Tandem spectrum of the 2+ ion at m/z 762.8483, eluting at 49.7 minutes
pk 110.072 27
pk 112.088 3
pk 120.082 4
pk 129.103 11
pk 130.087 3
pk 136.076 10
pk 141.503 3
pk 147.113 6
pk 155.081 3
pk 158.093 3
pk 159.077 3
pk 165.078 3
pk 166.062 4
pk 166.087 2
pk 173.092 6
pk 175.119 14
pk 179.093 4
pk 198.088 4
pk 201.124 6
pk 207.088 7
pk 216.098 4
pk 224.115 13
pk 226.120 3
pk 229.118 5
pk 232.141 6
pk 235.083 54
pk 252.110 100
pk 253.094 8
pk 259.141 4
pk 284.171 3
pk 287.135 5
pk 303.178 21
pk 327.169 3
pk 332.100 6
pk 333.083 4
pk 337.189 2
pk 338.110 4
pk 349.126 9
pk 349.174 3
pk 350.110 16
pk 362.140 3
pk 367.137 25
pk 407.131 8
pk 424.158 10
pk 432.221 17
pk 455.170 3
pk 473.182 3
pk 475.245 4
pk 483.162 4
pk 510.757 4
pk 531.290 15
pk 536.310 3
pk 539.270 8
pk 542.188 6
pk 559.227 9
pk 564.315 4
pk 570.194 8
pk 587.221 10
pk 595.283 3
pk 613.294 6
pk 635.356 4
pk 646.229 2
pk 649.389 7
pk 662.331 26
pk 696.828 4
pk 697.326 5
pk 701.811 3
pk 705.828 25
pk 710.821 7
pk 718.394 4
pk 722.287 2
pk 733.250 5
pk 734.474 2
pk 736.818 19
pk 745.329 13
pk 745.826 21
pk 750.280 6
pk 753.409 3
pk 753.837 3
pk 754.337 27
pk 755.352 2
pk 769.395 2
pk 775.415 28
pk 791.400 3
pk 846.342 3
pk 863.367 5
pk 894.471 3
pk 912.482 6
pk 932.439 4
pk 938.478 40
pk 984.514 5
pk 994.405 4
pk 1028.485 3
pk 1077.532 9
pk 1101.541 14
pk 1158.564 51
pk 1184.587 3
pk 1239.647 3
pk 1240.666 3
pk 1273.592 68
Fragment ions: 175.12: y1 +R, 232.14: y2 +G, 303.18: y3 +A, 432.22: y4 +E, 531.29: y5 +V, 662.33: y6 +M, 775.42: y7 +L, 938.48: y8 +Y, 1101.54: y9 +Y, 1158.56: y10 +G, 1273.59: y11 +D, 705.83: y12++ +H, 252.11: b2 +NH, 367.14: b3 +D, 424.16: b4 +G, 587.22: b5 +Y, 750.28: b6 +Y, 863.37: b7 +L, 994.41: b8 +M, 158.09: y1-NH3, 696.83: y12-H2O++, 235.08: b2-NH3, 349.13: b3-H2O, 350.11: b3-NH3, 407.13: b4-NH3, 570.19: b5-NH3, 846.34: b7-NH3, 224.12: a2, 559.23: a5, 722.29: a6, 754.34: prec-NH3++, 201.12: int. VE-CO, 229.12: int. VE, 253.09: int. HD, 473.18: int. HDGY, 110.07: H immonium, 112.09: R-NH3 immonium, 136.08: Y immonium, 697.33: y12-H2O++ isotope
Candidate: NHDGYYLMVEAGR (prob. 99%)
Modifications: none
Molecular formula: C66H97N19O21S
Calculated monoisotopic mass: 1523.6827 Da
Mass error: -0.4 ppm
Explained intensity: 71%
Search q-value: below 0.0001
Organism: Ectocarpus siliculosus
Neutral mass: 1523.682 Da
Order not shown by the fragments: none

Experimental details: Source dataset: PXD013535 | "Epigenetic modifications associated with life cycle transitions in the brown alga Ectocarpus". organism=Ectocarpus siliculosus. Sample conditions: strain: Ec32; material: histones from isolated nuclei; extract: acid-extracted histones, SDS-PAGE gel band, protease digest. Protease used: trypsin. Fragment spectra were generated by HCD and measured on Q Exactive HF-X.